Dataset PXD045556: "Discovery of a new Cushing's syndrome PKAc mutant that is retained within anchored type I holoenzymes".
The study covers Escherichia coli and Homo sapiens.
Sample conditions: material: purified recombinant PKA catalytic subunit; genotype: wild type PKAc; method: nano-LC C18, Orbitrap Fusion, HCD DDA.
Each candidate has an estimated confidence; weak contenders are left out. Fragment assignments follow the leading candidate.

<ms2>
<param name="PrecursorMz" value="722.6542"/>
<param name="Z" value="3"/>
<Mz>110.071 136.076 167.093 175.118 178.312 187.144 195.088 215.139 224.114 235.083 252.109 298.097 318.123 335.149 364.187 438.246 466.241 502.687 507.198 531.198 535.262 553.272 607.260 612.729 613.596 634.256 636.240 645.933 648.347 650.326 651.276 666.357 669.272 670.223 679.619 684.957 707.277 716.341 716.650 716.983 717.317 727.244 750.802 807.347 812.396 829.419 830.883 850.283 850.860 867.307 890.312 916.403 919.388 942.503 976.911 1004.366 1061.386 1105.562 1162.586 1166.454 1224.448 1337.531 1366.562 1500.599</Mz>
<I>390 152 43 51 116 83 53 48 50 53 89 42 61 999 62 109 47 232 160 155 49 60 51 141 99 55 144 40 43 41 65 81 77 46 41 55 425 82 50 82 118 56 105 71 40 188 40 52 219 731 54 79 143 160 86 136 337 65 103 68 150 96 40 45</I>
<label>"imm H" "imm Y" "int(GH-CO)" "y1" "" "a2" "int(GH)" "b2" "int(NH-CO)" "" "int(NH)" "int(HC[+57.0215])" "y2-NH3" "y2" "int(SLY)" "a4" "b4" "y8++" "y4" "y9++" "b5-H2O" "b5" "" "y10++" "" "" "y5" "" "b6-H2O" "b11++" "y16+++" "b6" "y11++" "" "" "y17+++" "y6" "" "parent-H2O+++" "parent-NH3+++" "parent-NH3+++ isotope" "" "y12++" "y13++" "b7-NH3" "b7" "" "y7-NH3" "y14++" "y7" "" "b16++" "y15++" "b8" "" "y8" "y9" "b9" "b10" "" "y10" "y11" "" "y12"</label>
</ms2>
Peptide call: LTNHSLYLYGHC[+57.0215]AEGDC[+57.0215]R (0.99)
Mods: carbamidomethylation on C12 and carbamidomethylation on C17
Chemical formula: C91H136N28O30S2
Monoisotopic mass: 2164.9419 Da
Cleavages seen: 16 of 17
Measured neutral mass: 2164.941 Da